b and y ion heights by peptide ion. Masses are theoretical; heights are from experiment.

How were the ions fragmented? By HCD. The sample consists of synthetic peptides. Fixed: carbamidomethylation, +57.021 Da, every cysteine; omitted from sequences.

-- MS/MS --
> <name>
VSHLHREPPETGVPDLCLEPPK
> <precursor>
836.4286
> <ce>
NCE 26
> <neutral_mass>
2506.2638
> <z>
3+
mass/charge	Intensity	assignment
147.113	42	y1+
244.166	128	y2+
324.167	191	b3+
341.218	999	y3+
430.230	42	b7++
437.251	149	b4+
470.261	64	y4+
478.757	106	b8++
534.773	446	y9++
574.310	64	b5+
591.804	191	b10++
642.328	128	b11++
670.839	638	b12++
720.373	999	b13++
730.411	64	b6+
743.376	85	y6+
776.390	21	y14++
824.916	234	y15++
826.413	106	b15++
856.460	191	y7+
859.453	340	b7+
956.506	21	b8+
962.970	85	b17++
967.488	106	y17++
971.487	42	y8+
1019.512	64	b18++
1036.017	255	y18++
1068.539	978	y9+
1084.034	425	b19++
1092.560	85	y19++
1182.601	21	b10+
1224.629	64	y11+
1325.677	85	y12+
1340.671	64	b12+
1439.739	191	b13+
1551.772	42	y14+

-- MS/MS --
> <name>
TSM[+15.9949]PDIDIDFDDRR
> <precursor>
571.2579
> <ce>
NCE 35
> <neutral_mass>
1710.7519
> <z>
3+
mass/charge	Intensity	assignment
166.114	260	y2++
175.119	879	y1+
189.087	190	b2+
223.627	350	y3++
331.220	539	y2+
336.122	70	b3+
354.675	589	y5++
446.247	120	y3+
468.730	569	y7++
526.244	120	y8++
561.274	40	y4+
582.786	529	y9++
640.299	140	y10++
688.826	999	y11++
708.342	100	y5+
762.343	60	y12++
823.369	50	y6+

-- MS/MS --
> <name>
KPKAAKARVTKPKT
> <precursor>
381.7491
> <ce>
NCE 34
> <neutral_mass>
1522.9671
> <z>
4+
mass/charge	Intensity	assignment
120.066	290	y1+
226.155	999	b2+
248.160	48	y2+
345.213	177	y3+
367.236	16	y10+++
426.282	145	b8++
433.614	32	y12+++
450.785	64	y8++
465.965	161	y13+++
514.832	64	y9++
526.340	290	b10++
550.351	81	y10++
585.870	274	y11++
590.388	177	b11++
649.917	129	y12++
1051.673	81	b10+

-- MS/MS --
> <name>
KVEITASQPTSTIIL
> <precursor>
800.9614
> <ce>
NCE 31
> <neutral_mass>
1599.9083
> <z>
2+
mass/charge	Intensity	assignment
228.171	30	b2+
245.186	569	y2+
357.213	80	b3+
358.270	20	y3+
365.211	10	b7++
429.240	60	b8++
470.297	190	b4+
477.766	70	b9++
528.290	470	b10++
571.345	110	b5+
571.806	20	b11++
622.330	70	b12++
642.382	170	b6+
678.872	40	b13++
729.414	110	b7+
735.414	20	b14++
744.450	110	y7+
857.473	999	b8+
872.509	10	y8+
1055.573	120	b10+
1142.605	60	b11+
1243.653	230	b12+
1356.737	280	b13+

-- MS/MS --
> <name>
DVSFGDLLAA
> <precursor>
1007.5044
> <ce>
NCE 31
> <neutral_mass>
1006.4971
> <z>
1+
mass/charge	Intensity	assignment
215.103	446	b2+
302.135	723	b3+
506.225	298	b5+
621.251	872	b6+
734.336	999	b7+
847.420	340	b8+

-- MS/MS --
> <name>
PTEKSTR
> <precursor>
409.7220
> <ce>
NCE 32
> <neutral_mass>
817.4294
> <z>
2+
mass/charge	Intensity	assignment
175.119	430	y1+
199.108	250	b2+
246.150	130	y4++
276.167	80	y2+
310.672	70	y5++
328.150	40	b3+
363.199	959	y3+
491.294	999	y4+
620.336	779	y5+

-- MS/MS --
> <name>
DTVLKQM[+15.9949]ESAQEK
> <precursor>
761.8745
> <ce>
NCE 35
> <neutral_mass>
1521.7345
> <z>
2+
mass/charge	Intensity	assignment
147.113	390	y1+
217.082	804	b2+
276.155	390	y2+
316.150	999	b3+
404.214	219	y3+
429.234	268	b4+
475.251	244	y4+
547.761	390	y9++
557.329	49	b5+
562.283	414	y5+
604.303	414	y10++
653.837	146	y11++
685.388	244	b6+
691.326	414	y6+
704.361	73	y12++
832.423	73	b7+
838.361	317	y7+
961.466	49	b8+
966.420	414	y8+
1094.515	414	y9+
1119.535	49	b10+
1207.599	195	y10+
1306.667	24	y11+

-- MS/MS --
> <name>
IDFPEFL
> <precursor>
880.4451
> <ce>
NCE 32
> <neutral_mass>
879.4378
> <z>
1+
mass/charge	Intensity	assignment
132.102	80	y1+
229.118	280	b2+
279.170	599	y2+
376.187	160	b3+
408.213	50	y3+
473.239	80	b4+
505.266	999	y4+
602.282	210	b5+
652.334	240	y5+
749.350	50	b6+

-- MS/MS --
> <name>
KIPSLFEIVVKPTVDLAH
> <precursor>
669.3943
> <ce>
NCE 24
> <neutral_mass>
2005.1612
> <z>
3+
mass/charge	Intensity	assignment
156.077	111	y1+
242.186	155	b2+
752.394	89	y7+
834.472	22	y15++
882.998	999	y16++
926.053	44	b17++
939.540	67	y17++
1126.687	22	b10+